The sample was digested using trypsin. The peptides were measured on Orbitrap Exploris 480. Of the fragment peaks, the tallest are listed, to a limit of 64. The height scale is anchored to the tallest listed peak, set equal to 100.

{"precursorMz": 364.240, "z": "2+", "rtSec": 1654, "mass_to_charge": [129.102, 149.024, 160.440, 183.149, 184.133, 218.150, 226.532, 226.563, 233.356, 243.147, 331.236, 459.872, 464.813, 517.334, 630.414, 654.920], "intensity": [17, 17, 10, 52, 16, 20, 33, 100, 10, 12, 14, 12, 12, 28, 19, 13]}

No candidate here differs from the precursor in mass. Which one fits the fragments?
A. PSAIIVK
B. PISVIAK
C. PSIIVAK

B.

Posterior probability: 0.98
Fragment matches: 183.149 -> a2, 517.334 -> y5, 218.150 -> y2, 630.414 -> y6, 129.102 -> y1-H2O, 331.236 -> y3